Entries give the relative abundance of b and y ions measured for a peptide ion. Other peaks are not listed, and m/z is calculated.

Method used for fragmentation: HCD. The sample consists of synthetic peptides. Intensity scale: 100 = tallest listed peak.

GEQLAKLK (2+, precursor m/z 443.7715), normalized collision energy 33
147.113	48	y1
187.071	35	b2
260.197	49	y2
286.710	9	y5++
314.177	3	b6++
315.130	28	b3
388.292	40	y3
428.214	25	b4
459.329	99	y4
499.251	4	b5
572.413	100	y5
627.346	3	b6
740.430	9	b7

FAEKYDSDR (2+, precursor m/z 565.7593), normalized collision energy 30
175.119	30	y1
219.113	51	b2
320.160	2	b5++
348.155	16	b3
377.178	27	y3
392.185	22	y6++
456.707	32	y7++
476.250	3	b4
492.225	65	y8++
639.314	6	b5
655.268	100	y5
754.341	8	b6
783.363	51	y6
912.406	47	y7
956.400	6	b8
983.443	10	y8

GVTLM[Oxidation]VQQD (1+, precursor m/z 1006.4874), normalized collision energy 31
258.145	56	b3
262.103	54	y2
371.229	44	b4
390.162	33	y3
489.230	20	y4
518.264	100	b5
617.333	58	b6
636.266	20	y5
745.391	32	b7

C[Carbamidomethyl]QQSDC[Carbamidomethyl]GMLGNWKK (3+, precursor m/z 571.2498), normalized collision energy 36
147.113	58	y1
275.208	46	y2
289.096	42	b2
316.679	4	y5++
373.221	12	y6++
417.155	30	b3
461.287	31	y3
504.187	4	b4
547.268	14	y9++
575.330	9	y4
619.214	19	b5
632.352	100	y5
648.297	5	y11++
745.436	69	y6
836.266	22	b7
876.476	22	y7
933.497	34	y8

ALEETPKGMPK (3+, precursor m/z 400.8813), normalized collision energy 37
147.113	36	y1
185.128	20	b2
244.166	100	y2
329.191	31	y6++
375.206	8	y3
379.715	10	y7++
432.228	36	y4
508.758	2	y9++
560.323	22	y5
657.375	54	y6
758.423	15	y7
887.466	6	y8
1016.508	2	y9

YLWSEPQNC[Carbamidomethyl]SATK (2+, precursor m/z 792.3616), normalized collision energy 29
147.113	5	y1
248.160	5	y2
277.155	18	b2
319.198	3	y3
406.230	3	y4
453.211	12	y8++
463.234	8	b3
550.266	6	b4
561.248	3	y10++
566.260	6	y5
654.288	6	y11++
679.309	4	b5
680.303	11	y6
808.362	4	y7
905.415	100	y8
1034.457	14	y9
1121.489	43	y10
1307.568	18	y11

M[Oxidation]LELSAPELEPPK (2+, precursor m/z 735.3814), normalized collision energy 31
147.113	3	y1
244.166	11	y2
261.127	45	b2
341.218	100	y3
390.169	48	b3
405.224	1	y7++
470.261	5	y4
503.253	5	b4
583.345	3	y5
590.285	2	b5
661.323	1	b6
712.388	2	y6
809.440	26	y7
880.477	12	y8
967.509	30	y9
1080.594	20	y10
1209.636	18	y11
1322.720	2	y12

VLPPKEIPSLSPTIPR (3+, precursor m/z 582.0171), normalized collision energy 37
175.119	7	y1
213.160	20	b2
272.172	23	y2
292.182	39	y5++
335.698	4	y6++
385.256	10	y3
484.282	2	y9++
486.303	35	y4
581.348	2	b11++
583.356	100	y5
664.403	4	b6
669.393	3	y12++
670.388	47	y6
717.919	6	y13++
766.446	39	y14++
777.487	4	b7
783.472	10	y7
870.504	13	y8
961.572	2	b9
967.557	68	y9
1080.641	12	y10
1209.684	8	y11
1337.779	5	y12
1434.832	4	y13